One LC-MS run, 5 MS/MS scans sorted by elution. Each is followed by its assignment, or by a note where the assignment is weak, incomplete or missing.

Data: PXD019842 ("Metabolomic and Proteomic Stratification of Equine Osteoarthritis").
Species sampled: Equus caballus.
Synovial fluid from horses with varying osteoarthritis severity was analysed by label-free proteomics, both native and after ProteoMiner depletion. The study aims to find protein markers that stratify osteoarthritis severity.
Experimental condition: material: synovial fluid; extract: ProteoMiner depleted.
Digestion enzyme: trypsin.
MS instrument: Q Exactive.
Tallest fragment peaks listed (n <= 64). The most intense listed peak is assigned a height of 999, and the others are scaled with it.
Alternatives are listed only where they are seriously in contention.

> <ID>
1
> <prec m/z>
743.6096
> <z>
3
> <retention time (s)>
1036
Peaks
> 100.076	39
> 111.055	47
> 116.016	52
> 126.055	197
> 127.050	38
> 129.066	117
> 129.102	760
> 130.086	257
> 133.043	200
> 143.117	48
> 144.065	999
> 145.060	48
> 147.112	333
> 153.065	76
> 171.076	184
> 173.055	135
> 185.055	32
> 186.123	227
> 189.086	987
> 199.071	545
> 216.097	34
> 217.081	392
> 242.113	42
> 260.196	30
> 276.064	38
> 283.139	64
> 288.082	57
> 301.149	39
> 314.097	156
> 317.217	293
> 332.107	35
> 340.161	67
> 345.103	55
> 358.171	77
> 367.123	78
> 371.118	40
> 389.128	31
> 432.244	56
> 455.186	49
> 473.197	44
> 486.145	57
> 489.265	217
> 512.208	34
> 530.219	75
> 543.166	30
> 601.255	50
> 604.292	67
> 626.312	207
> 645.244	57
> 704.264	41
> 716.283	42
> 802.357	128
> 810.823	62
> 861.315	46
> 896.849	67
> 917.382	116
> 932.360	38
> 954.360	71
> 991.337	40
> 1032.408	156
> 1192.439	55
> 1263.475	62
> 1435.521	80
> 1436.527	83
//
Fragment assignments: nothing assigned
Candidates, best first: unidentified
Neutral mass: 2227.807 Da

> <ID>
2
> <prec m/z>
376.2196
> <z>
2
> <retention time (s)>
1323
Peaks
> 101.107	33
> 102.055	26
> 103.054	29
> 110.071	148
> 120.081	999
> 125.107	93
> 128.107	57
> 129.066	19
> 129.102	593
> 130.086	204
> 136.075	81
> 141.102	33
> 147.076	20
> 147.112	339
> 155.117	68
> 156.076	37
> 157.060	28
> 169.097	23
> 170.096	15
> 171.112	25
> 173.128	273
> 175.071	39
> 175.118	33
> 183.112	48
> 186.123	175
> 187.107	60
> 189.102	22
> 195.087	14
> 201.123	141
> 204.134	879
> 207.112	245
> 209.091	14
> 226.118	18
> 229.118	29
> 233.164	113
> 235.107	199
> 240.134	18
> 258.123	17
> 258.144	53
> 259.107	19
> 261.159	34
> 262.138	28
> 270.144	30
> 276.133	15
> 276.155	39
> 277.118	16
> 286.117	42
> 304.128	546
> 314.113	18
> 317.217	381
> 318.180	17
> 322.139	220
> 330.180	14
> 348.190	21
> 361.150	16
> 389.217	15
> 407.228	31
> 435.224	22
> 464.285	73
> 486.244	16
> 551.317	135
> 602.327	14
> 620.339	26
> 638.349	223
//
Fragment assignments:
immonium K 101.107
y1-18 129.102
y1-17 130.086
y1 147.112
y2-18 186.123
y2-17 187.107
y2 204.134
b3-18 304.128
y3 317.217
b3 322.139
a4 407.228
b4 435.224
y6-18 620.339
y6 638.349
Candidates, best first:
1) LADLLGK and a sodium ion in place of a proton (+21.982 Da), position not fixed by the fragments (prob. 90%)
From protein: Cytoplasmic dynein 1 heavy chain 1 (DYNC1H1, A0A9L0TRH1)
Neutral mass: 750.425 Da

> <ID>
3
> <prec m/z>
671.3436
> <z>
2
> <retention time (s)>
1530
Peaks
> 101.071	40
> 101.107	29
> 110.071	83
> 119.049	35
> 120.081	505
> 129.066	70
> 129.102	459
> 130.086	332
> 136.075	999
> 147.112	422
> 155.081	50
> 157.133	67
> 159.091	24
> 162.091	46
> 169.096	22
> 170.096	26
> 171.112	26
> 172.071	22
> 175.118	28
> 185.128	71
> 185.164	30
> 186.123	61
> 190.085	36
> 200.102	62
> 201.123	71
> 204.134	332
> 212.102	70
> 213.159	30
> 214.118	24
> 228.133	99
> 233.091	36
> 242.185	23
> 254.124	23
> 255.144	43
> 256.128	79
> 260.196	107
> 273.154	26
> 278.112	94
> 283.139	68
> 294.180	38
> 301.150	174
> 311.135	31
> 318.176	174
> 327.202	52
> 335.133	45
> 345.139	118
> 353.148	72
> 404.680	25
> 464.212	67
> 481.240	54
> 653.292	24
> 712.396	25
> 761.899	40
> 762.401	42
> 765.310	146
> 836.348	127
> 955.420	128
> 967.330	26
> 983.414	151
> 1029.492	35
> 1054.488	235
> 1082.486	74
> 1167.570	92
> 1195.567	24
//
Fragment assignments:
a2 101.071
immonium K 101.107
immonium F 120.081
b2 129.066
y1-18 129.102
y1-17 130.086
y1 147.112
b3 200.102
y2-18 242.185
y2 260.196
b8 765.310
b9 836.348
a10 955.420
b10 983.414
y9 1029.492
a11 1054.488
b11 1082.486
a12 1167.570
b12 1195.567
Candidates, best first:
1) AGALNSNDAFVLK with a sodium ion in place of a proton (+21.982 Da); the site is not settled (prob. 90%)
Neutral mass: 1340.673 Da

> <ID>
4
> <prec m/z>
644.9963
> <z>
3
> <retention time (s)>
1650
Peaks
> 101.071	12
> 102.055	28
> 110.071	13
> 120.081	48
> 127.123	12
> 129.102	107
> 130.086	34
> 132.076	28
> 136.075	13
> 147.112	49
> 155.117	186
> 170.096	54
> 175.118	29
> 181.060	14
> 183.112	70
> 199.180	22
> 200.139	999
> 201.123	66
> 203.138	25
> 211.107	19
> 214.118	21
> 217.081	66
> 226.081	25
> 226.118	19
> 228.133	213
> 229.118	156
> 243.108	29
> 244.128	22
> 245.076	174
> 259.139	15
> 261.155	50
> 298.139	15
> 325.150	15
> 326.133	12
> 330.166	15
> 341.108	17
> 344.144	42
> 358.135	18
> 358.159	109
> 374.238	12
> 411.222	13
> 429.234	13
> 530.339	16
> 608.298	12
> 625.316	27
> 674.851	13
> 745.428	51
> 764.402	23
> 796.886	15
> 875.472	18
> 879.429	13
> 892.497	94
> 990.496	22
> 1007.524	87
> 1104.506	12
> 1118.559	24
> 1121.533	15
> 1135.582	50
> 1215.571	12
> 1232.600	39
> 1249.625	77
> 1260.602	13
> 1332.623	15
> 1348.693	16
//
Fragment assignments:
immonium Q 101.071
immonium E 102.055
immonium F 120.081
y1-18 129.102
y1-17 130.086
y1 147.112
a2 200.139
internal-ID-28 201.123
internal-VN 214.118
internal-DE-28 217.081
b2 228.133
internal-ID 229.118
internal-NQ 243.108
y2-17 244.128
internal-DE 245.076
y2 261.155
internal-DEV-18 326.133
internal-DEV 344.144
internal-NQD 358.135
internal-IDE 358.159
y3 374.238
y4 530.339
y10^2 625.316
y11^2 674.851
y6 745.428
y13^2 796.886
y7-17 875.472
y7 892.497
y8-17 990.496
y8 1007.524
y9-17 1118.559
y9 1135.582
y10-17 1232.600
y10 1249.625
y11 1348.693
Candidates, best first:
1) (cam)-GLIDEVNQDFTNRINK (prob. 70%)
Neutral mass: 1931.967 Da

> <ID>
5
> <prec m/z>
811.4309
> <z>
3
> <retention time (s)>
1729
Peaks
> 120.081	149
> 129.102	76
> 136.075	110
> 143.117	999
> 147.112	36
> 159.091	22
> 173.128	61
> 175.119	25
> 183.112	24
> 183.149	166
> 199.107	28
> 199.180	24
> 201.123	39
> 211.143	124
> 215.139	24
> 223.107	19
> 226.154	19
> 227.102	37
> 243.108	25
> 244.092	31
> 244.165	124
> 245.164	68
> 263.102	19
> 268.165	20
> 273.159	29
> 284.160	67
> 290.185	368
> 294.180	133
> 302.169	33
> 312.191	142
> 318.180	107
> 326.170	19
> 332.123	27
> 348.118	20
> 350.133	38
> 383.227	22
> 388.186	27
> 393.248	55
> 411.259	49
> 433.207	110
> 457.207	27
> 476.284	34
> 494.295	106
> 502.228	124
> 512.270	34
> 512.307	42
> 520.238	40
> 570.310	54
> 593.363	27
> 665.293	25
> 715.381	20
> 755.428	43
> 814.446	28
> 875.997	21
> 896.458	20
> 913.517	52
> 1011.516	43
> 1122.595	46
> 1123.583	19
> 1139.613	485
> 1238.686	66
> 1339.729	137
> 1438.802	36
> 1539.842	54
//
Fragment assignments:
immonium F 120.081
y1-18 129.102
immonium Y 136.075
a1 143.117
y1 147.112
internal-TV-28 173.128
internal-TV-18 183.112
internal-PI-28 183.149
internal-PE-28 199.107
internal-TV 201.123
internal-PI 211.143
internal-IT 215.139
y2-18 226.154
internal-PE 227.102
y2 244.165
internal-FD 263.102
internal-TVT-18 284.160
a2 290.185
internal-PIT-18 294.180
internal-TVT 302.169
internal-PIT 312.191
b2 318.180
internal-VPE 326.170
internal-FDS-18 332.123
internal-FDS 350.133
internal-PITV 411.259
b3 433.207
b4-18 502.228
internal-PEVVS 512.270
internal-PITVT 512.307
b4 520.238
y10^2 570.310
b5-18 665.293
y6 715.381
y7 814.446
y8 913.517
y10-17 1122.595
y10 1139.613
y11 1238.686
y12 1339.729
y13 1438.802
y14 1539.842
Candidates, best first:
1) (cam)-LFDSYPITVTVPEVVSRNNPK (prob. 70%)
Neutral mass: 2431.271 Da